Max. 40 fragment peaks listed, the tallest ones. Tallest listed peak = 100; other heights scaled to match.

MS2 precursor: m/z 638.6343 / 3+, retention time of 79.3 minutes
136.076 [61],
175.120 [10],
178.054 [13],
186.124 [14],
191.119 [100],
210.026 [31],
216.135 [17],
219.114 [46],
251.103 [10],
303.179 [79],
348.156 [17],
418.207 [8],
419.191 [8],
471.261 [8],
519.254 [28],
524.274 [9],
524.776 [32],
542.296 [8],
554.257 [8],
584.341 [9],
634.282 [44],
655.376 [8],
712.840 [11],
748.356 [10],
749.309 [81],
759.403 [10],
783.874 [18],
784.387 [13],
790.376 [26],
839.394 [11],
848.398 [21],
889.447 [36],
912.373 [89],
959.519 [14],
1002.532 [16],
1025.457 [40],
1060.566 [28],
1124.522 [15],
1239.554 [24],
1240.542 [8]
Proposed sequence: AFEAAGKDVLYDDTDQR [0.99]
Modifications: none
Molecular formula: C82H124N22O31
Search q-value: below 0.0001
Precursor neutral mass: 1912.881 Da
Fragment assignments:
* 175.120 = y1
* 303.179 = y2
* 418.207 = y3
* 519.254 = y4
* 634.282 = y5
* 749.309 = y6
* 912.373 = y7
* 1025.457 = y8
* 1124.522 = y9
* 1239.554 = y10
* 712.840 = y12(2+)
* 748.356 = y13(2+)
* 783.874 = y14(2+)
* 848.398 = y15(2+)
* 219.114 = b2
* 348.156 = b3
* 419.191 = b4
* 790.376 = b8
* 889.447 = b9
* 1002.532 = b10
* 554.257 = y9-NH3(2+)
* 839.394 = y15-H2O(2+)
* 191.119 = a2
* 186.124 = internal GK
* 136.076 = Y immonium

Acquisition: Proteolysis: trypsin. Instrument: Q Exactive.